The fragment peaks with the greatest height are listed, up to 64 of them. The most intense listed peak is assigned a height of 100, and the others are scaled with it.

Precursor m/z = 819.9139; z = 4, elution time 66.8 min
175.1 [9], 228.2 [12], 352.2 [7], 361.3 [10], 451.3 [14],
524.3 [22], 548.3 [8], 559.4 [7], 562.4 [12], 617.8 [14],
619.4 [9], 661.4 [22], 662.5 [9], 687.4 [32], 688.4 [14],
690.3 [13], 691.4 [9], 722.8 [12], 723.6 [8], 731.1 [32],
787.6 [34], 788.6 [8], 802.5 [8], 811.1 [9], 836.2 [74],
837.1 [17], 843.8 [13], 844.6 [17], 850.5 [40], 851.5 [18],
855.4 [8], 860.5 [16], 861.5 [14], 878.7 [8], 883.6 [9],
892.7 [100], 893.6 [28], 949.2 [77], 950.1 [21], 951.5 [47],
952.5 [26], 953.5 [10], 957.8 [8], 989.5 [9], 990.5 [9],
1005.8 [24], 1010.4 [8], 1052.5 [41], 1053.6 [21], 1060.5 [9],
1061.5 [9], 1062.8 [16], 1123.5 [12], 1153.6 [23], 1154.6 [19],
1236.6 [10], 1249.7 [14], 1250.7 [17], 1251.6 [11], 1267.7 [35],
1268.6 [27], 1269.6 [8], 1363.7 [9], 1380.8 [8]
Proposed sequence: LPHDVVPADNRDDPEIILNTTTYYYSVR
Certainty: firm, 99%
Next best: n/a
Monoisotopic mass: 3275.6099 Da
Mass error: +5.1 ppm
Backbone bonds with an ion: 15 of 27
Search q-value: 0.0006
Protein match: Ryanodine receptor 1 (RYR1, P21817)
Species: Homo sapiens
Peak assignments:
- y1, 175.1
- y3, 361.3
- y4, 524.3
- b5, 562.4
- b6, 661.4
- b6 iso1, 662.5
- y5, 687.4
- y5 iso1, 688.4
- b13++, 722.8
- b15++, 836.2
- y6, 850.5
- y6 iso1, 851.5
- b16-H2O++, 883.6
- b16++, 892.7
- b17++, 949.2
- y7, 951.5
- y7 iso1, 952.5
- b18++, 1005.8
- y8, 1052.5
- y8 iso1, 1053.6
- b19++, 1062.8
- y9, 1153.6
- y9 iso1, 1154.6
- y10-H2O, 1249.7
- y10-NH3, 1250.7
- y10-NH3 iso1, 1251.6
- y10, 1267.7
- y10 iso1, 1268.6
- y11-NH3, 1363.7
- y11, 1380.8

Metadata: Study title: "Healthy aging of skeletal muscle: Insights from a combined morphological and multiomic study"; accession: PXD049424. The analysed material came from Homo sapiens. The sample: material: skeletal muscle biopsy; clinical group: healthy (no neuromuscular disorder); extract: whole tissue protein lysate, tryptic digest. Peptides were generated by digestion with trypsin. The fragmentation method was HCD, and the measurements were made on Orbitrap Fusion Lumos. Fragment m/z values are accurate only to about 0.5.